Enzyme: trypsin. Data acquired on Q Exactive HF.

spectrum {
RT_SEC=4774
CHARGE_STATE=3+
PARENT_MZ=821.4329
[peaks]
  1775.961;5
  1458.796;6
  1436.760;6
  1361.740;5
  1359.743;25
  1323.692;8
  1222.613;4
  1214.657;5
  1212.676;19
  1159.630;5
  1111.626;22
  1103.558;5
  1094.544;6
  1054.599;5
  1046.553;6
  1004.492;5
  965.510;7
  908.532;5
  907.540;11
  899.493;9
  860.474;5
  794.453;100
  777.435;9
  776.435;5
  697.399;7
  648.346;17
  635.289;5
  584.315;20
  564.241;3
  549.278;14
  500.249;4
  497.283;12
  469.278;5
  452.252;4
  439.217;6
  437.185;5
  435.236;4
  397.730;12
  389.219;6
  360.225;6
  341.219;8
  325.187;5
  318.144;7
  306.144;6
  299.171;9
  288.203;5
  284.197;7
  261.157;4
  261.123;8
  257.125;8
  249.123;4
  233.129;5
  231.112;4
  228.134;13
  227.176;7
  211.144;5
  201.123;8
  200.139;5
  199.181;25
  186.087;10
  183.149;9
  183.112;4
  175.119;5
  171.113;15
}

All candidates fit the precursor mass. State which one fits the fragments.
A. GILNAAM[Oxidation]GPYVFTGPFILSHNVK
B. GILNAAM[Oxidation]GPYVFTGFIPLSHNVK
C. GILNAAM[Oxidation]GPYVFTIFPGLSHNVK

Answer: B (GILNAAM[Oxidation]GPYVFTGFIPLSHNVK).

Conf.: 99%
Interpreted peaks: 360.225 is y3 +NVK; 497.283 is y4 +H; 584.315 is y5 +S; 697.399 is y6 +L; 794.453 is y7 +P; 397.730 is y7++; 907.540 is y8 +I; 1054.599 is y9 +F; 1111.626 is y10 +G; 1212.676 is y11 +T; 1359.743 is y12 +F; 1775.961 is y16; 171.113 is b2 +GI; 284.197 is b3 +L; 469.278 is b5 +NA; 1004.492 is b10; 1103.558 is b11 +V; 776.435 is y7-H2O; 389.219 is y7-NH3++; 452.252 is b5-NH3; 183.112 is internal LS-H2O; 183.149 is internal IP-CO; 186.087 is internal NA; 199.181 is internal IL-CO; 200.139 is internal LN-CO; 201.123 is internal LS; 211.144 is internal IP; 227.176 is internal IL; 228.134 is internal LN; 231.112 is internal FT-H2O; 233.129 is internal PY-CO; 249.123 is internal FT; 257.125 is internal NAA; 261.123 is internal PY; 299.171 is internal LNA; 306.144 is internal FTG; 318.144 is internal GPY; 341.219 is internal ILN; 435.236 is internal PLSH; 549.278 is internal PLSHN; 648.346 is internal PLSHNV